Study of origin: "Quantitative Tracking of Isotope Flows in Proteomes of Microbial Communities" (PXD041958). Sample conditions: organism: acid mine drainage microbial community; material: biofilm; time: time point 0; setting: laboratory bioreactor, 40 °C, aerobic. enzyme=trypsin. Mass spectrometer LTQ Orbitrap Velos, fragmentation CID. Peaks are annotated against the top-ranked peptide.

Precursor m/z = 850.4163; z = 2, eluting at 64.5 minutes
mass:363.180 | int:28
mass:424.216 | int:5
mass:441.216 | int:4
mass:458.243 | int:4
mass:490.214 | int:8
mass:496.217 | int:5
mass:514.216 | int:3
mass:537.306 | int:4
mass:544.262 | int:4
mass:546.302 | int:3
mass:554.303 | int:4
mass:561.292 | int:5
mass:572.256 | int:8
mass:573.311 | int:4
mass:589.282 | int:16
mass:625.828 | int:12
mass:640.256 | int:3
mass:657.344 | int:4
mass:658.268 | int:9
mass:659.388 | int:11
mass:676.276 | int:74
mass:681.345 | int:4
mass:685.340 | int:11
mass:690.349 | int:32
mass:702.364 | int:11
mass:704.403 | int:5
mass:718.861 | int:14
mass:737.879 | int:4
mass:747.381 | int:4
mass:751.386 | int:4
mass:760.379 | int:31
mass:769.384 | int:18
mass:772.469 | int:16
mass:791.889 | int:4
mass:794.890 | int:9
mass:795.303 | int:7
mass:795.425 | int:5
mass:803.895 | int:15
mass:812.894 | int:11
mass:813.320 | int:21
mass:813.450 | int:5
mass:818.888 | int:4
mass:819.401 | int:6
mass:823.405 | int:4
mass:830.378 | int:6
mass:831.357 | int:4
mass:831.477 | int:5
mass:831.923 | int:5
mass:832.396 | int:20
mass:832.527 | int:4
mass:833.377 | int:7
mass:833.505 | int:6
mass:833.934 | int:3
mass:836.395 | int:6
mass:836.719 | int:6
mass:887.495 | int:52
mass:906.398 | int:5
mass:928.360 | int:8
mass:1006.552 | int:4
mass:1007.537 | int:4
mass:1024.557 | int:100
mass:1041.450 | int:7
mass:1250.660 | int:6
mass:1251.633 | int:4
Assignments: b8 at 1024.557; y7 at 676.276; b7 at 887.495; b11++ at 690.349; b13-H2O++ at 760.379; b13++ at 769.384; b6 at 772.469; b14-H2O++ at 803.895; b12++ at 718.861; b10++ at 625.828; b5 at 659.388; b14++ at 812.894; y7-H2O at 658.268; y9 at 928.360; y10 at 1041.450; b10 at 1250.660; b11-H2O++ at 681.345; b8-H2O at 1006.552; b8-NH3 at 1007.537; int. PEEGT at 514.216; b4 at 546.302
Candidates:
1) FLREILDHPEEGTSG (99%)
PTMs: none | Precursor error: -1.9 ppm | Intensity explained: 60% | Cleavages seen: 10 of 14 | Neutral mass: 1698.818 Da